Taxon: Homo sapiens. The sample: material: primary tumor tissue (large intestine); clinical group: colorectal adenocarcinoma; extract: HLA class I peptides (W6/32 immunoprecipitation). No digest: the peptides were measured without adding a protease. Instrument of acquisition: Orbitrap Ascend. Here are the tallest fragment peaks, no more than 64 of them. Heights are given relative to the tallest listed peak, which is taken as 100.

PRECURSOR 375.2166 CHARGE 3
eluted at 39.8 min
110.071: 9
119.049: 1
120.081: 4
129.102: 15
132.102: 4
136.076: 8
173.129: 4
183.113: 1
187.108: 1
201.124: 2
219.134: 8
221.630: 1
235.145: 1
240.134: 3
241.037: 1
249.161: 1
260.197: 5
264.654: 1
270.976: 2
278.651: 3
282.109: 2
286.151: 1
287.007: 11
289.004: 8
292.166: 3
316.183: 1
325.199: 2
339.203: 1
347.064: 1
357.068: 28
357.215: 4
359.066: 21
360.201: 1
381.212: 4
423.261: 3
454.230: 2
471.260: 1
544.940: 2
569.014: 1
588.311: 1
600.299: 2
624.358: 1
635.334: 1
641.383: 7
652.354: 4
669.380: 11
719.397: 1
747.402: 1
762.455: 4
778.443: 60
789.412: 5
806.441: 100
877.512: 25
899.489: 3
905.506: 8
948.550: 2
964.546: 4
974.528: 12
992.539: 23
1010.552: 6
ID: RERNLHVSL (secure, 99%)
Modified residues: none
Chemical formula: C47H82N18O14
Theoretical neutral mass: 1122.6258 Da
Precursor mass error: +1.9 ppm
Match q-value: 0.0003
Residues the ladder does not order: R1-E2
Assignments: immonium H = 110.071; y(1) = 132.102; int VS = 187.108; y(2)-18 = 201.124; y(2) = 219.134; b(3)^2+ = 221.630; b(4)^2+ = 278.651; b(2) = 286.151; a(5) = 641.383; b(5)-17 = 652.354; b(5) = 669.380; a(6) = 778.443; b(6)-17 = 789.412; b(6) = 806.441; a(7) = 877.512; b(7) = 905.506; a(8) = 964.546; b(8)-18 = 974.528; b(8) = 992.539